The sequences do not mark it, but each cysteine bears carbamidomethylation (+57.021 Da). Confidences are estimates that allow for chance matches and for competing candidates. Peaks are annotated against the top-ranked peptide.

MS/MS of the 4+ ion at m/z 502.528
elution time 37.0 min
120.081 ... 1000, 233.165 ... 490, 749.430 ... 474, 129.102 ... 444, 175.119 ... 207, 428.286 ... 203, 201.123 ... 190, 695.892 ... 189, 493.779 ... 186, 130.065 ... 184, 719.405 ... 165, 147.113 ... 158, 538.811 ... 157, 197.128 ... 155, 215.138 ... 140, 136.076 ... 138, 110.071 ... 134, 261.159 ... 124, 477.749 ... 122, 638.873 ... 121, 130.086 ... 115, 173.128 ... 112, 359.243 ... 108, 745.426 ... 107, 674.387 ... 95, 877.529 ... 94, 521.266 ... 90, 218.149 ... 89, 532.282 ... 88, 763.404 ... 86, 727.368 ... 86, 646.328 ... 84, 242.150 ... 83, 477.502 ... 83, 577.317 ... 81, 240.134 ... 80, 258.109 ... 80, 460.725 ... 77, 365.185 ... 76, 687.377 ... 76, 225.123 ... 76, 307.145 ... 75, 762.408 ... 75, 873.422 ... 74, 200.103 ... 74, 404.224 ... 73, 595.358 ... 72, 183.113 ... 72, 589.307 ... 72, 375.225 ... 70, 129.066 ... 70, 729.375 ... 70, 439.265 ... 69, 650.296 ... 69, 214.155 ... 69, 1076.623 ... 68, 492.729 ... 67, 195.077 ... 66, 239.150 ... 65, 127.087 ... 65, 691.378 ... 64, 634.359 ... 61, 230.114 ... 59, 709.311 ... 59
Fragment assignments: 147.11 = y_1; 218.15 = y_2; 428.29 = y_4; 749.43 = y_7; 877.53 = y_8; 439.27 = y_8^2; 1076.62 = y_10; 538.81 = y_10^2; 595.36 = y_11^2; 638.87 = y_12^2; 695.89 = y_13^2; 745.43 = y_14^2; 261.16 = b_2; 129.10 = y_1-H2O; 130.09 = y_1-NH3; 201.12 = y_2-NH3; 634.36 = y_6-H2O; 687.38 = y_13-NH3^2; 233.17 = a_2; 200.10 = internal-AQ; 214.16 = internal-LQ-CO; 230.11 = internal-QE-CO; 242.15 = internal-LQ; 258.11 = internal-QE; 110.07 = Imm-H; 120.08 = Imm-F
Candidate: FLQEVNSLAQKPSHPLAK
Probability correct: 0.99
Formula: C91H147N25O26
Share of listed intensity explained: 57%
Taxon: Mus musculus
Observed mass: 2006.083 Da
Residues the ladder does not order: F1-L2, Q3-E4, A9-Q10, P12-H14, P15-L16

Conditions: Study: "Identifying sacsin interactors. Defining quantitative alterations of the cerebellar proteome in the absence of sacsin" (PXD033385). The study's record names Homo sapiens and Mus musculus. Conditions of this sample: strain: C57BL/6; material: cerebellum; genotype: Sacs knockout; extract: whole tissue lysate (8 M urea); method: Orbitrap Exploris 480. For digestion, trypsin was used. Fragmentation was done with HCD.